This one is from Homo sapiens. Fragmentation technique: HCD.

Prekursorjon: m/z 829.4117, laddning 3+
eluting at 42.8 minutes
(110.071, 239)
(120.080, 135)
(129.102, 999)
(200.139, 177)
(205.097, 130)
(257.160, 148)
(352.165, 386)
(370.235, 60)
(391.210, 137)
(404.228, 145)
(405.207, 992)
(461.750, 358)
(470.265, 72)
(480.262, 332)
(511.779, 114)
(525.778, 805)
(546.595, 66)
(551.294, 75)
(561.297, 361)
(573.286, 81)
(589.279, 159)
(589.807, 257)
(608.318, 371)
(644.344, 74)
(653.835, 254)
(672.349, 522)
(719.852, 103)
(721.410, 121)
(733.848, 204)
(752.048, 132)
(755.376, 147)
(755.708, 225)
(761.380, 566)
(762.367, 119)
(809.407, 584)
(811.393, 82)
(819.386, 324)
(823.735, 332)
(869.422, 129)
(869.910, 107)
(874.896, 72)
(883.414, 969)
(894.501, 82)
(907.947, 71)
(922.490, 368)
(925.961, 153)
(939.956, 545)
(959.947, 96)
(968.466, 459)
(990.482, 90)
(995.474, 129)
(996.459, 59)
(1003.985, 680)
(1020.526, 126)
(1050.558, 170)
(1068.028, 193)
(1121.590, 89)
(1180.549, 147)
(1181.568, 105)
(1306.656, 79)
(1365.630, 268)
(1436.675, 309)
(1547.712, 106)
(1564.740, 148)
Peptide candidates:
1. [+43.0058]-MREIVHLQAGQC[+57.0215]GNQIGAKFW - 0.50
2. [+43.0058]-MREIVHIQAGQC[+57.0215]GNQIGAKFW - 0.50
The I/L forms fit the peaks equally well.
Precursor neutral mass: 2485.213 Da
Peak identities (best match): {"405.21": "b6^2", "883.41": "b15^2", "525.78": "b8^2", "1003.99": "b18^2", "809.41": "b6", "939.96": "b16^2", "672.35": "b5", "968.47": "b17^2", "352.17": "y2", "608.32": "y5", "922.49": "b7", "561.30": "b9^2", "461.75": "b7^2", "823.74": "precursor-NH3^3", "480.26": "y3", "819.39": "b14^2", "1436.68": "y13", "1365.63": "y12", "589.81": "b10^2", "653.84": "b11^2", "110.07": "imm(H)", "733.85": "b12^2", "1068.03": "b19^2", "200.14": "AK internal", "1050.56": "b8", "257.16": "GAK internal", "1564.74": "y14", "1180.55": "y10", "404.23": "GAKF internal", "120.08": "imm(F)", "205.10": "y1", "995.47": "b18-NH3^2", "1020.53": "y9", "721.41": "y6", "762.37": "b13^2", "1547.71": "y14-NH3", "959.95": "b17-NH3^2", "1121.59": "b9", "894.50": "a7", "573.29": "b4", "1306.66": "b11", "551.29": "y4", "874.90": "b15-NH3^2", "907.95": "y16^2"}